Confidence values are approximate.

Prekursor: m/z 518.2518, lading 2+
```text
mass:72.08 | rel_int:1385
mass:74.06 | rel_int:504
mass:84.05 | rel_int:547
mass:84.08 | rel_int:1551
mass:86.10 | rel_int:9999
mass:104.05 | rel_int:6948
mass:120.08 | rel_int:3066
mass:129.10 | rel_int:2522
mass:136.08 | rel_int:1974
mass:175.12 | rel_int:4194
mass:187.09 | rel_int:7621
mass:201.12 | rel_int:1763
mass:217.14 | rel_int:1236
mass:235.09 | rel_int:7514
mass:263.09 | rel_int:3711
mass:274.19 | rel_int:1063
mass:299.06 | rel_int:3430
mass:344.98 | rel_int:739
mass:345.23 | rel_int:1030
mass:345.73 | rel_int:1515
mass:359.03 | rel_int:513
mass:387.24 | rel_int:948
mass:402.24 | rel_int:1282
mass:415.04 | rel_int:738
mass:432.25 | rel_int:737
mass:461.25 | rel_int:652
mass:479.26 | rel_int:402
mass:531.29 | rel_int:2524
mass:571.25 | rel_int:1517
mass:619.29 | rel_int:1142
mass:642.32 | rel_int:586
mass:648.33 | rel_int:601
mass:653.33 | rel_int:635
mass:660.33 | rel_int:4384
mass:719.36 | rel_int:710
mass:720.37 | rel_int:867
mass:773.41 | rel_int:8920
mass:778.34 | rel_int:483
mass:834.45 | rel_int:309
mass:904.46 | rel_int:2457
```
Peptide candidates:
- MMLEEQVR [firm, 99%]
PTMs: none
Share of listed intensity explained: 60%
Bond coverage: 7 of 7
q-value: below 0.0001
Source protein: Activator protein 4 (Tfap4, Q9JIZ5)
Residues: 170-177
Neutral mass: 1034.489 Da
Order taken from the database: none
Fragment annotation: 175.12 y1, 274.19 y2, 402.24 y3, 531.29 y4, 660.33 y5, 773.41 y6, 904.46 y7, 263.09 b2, 642.32 y5-H2O, 235.09 a2, 72.08 imm(V), 84.05 imm(E-H2O), 86.10 imm(L/I), 104.05 imm(M)

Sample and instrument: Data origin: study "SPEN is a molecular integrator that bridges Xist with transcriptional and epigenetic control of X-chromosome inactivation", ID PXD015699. In terms of species, the sample is from Mus musculus. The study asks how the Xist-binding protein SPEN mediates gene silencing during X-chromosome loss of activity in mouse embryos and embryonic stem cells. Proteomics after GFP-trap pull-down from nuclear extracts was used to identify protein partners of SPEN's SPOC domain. The sample: material: nuclear extract; extract: GFP-trap immunoprecipitate. The sample was digested using trypsin. Fragmentation by HCD; spectra measured on Q Exactive HF-X.